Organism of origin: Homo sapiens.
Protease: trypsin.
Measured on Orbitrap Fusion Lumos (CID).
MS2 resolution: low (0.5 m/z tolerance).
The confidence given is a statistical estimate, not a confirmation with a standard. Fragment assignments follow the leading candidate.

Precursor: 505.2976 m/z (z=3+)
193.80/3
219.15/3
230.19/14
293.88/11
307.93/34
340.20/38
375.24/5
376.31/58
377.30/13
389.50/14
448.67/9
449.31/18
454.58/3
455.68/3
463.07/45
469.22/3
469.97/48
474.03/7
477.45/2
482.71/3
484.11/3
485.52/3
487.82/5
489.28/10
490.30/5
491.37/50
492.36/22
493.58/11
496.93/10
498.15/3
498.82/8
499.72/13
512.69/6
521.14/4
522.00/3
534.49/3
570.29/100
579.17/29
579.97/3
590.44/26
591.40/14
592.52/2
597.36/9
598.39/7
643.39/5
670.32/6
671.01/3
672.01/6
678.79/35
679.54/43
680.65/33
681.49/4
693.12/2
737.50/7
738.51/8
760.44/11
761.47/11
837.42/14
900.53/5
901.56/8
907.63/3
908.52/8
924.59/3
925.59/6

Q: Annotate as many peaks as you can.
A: y1 +K(+229.16) 376.31, y2 +D 491.37, y3 +V 590.44, y4 +F 737.50, y5 +Y 900.53, b2 +(+229.16)-RV 485.52, b3^2+ +E 307.93, b4^2+ +Y 389.50, b5 +F 924.59, b5^2+ 463.07, b7^2+ +VD 570.29, b3-NH3 597.36, p-H2O^3+ 499.72, y1 isotope 377.30, y2 isotope 492.36

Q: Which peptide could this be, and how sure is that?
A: (+229.16)-RVEYFVDK(+229.16) (almost certain)